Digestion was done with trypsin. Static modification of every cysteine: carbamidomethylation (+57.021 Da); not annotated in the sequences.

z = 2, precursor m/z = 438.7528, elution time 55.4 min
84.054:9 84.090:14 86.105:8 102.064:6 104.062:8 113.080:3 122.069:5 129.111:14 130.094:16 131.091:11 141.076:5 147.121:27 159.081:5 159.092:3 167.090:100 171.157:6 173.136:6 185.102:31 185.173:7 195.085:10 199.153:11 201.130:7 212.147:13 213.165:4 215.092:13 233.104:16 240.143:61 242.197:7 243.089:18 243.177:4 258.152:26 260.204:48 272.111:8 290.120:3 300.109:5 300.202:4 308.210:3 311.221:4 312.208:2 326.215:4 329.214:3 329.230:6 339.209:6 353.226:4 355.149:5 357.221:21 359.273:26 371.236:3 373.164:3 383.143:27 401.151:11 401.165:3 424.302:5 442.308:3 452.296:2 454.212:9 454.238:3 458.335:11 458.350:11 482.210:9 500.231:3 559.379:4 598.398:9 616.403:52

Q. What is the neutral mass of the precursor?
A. From (m/z − 1.00728) × 2 we get 875.491 Da.

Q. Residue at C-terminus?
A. Lysine [K].

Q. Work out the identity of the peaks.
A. a(2) at 233.10, b(2)-H2O at 243.09, y(2)-NH3 at 243.18, y(2) at 260.20, a(3) at 290.12, b(3)-H2O at 300.11, y(6)-NH3²⁺ at 300.20, y(3) at 359.27, b(4)-H2O at 401.15, y(4) at 458.34, b(5)-H2O at 500.23, y(5) at 559.38, y(6)-H2O at 598.40, y(6) at 616.40

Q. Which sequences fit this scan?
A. EMGTVVLK
Assignment confidence: 99%

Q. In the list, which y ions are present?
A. y2, y3, y4, y5 and y6.